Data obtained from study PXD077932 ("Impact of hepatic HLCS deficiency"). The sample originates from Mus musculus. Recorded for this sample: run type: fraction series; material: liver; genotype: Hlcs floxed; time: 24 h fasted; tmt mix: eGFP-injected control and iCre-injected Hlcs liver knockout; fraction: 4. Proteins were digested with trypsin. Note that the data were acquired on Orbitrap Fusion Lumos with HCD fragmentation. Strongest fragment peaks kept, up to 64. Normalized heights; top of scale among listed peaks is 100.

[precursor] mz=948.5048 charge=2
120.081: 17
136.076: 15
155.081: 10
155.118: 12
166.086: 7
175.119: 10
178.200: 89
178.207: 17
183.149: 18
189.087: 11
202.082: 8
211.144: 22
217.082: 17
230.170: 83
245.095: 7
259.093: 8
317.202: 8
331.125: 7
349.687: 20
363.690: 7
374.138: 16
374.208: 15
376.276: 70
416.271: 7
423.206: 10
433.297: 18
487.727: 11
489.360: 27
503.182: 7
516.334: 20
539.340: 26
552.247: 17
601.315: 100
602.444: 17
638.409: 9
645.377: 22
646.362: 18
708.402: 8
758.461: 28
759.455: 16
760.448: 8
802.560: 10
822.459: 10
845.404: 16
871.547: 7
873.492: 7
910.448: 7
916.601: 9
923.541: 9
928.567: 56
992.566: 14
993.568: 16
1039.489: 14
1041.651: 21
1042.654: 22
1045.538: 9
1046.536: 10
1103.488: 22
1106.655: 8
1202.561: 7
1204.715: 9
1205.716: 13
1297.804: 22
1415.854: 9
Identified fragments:
230.170 tag ion
376.276 y1+
928.567 y7-CH4SO+
758.461 y5-CH4SO+
1042.654 y8-CH4SO+ 13C
645.377 y4-CH4SO+
1041.651 y8-CH4SO+
516.334 y3-CH4SO+
433.297 y2+
217.082 b2+
993.568 y7+ 13C
136.076 Y immonium
992.566 y7+
1205.716 y9-CH4SO+ 13C
189.087 a2+
822.459 y5+
1204.715 y9-CH4SO+
416.271 y2-NH3+
871.547 y6-CH4SO+
331.125 b3+
Top candidate: SENSPLYIGILEM(ox)GK(tmt)
Confidence in the match: tentative, 55%
Also possible: none found